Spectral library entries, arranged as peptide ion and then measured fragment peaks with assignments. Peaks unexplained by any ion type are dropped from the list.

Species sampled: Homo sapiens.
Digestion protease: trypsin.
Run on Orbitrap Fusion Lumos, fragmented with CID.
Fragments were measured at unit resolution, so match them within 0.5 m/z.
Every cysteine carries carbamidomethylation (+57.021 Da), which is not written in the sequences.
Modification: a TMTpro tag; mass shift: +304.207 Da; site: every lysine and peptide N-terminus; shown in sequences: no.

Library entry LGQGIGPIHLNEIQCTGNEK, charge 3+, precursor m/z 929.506
451.34 41 y1
580.35 27 y2
589.37 43 b9^2+
645.91 45 b10^2+
702.99 36 b11^2+
751.41 67 y4
767.40 90 b12^2+
773.58 42 b5
823.96 86 b13^2+
830.66 29 b6
852.40 46 y5
873.86 39 y12^2+
887.98 100 b14^2+
968.48 38 b15^2+
1007.55 38 y15^2+
1009.53 26 b16-H2O^2+
1012.55 95 y6
1013.53 31 y6 isotope
1018.50 32 b16^2+
1040.63 97 b8
1041.64 34 b8 isotope
1104.53 31 b18^2+
1140.51 74 y7
1141.52 29 y7 isotope
1168.68 49 b19^2+
1185.07 28 y19^2+
1253.64 34 y8
1496.64 26 y10
1497.69 29 y10 isotope
Chance of being right: 0.99

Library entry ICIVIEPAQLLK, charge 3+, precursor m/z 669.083
451.32 100 y1
452.28 19 y1 isotope
487.36 18 y6^2+
551.89 4 y7^2+
564.38 37 y2
677.46 5 y3
721.35 45 b10^2+
778.46 71 b11^2+
790.44 4 b4
903.56 7 b5
973.70 4 y6
1032.59 20 b6
Chance of being right: 0.99

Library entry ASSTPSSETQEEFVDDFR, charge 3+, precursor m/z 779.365
322.20 23 y2
376.22 13 b1
437.22 12 y3
526.30 6 b8^2+
550.31 10 b3
552.31 85 y4
553.30 32 y4 isotope
567.83 13 b9-H2O^2+
576.83 11 b9^2+
640.86 12 b10^2+
643.35 6 y10^2+
651.41 100 b4 or y5
705.37 41 b11^2+
761.09 19 b12-H2O^2+
769.93 12 b12^2+
798.43 42 y6
843.43 43 y14^2+ or b13^2+
883.97 7 b14-H2O^2+
892.94 63 b14^2+
927.44 32 y7
928.45 21 y7 isotope
1051.59 20 b8
1052.55 7 b8 isotope
1056.50 25 y8
1057.48 17 y8 isotope
1081.44 6 b17^2+
1152.58 9 b9
1184.56 9 y9
1185.56 8 y9 isotope
Chance of being right: 0.99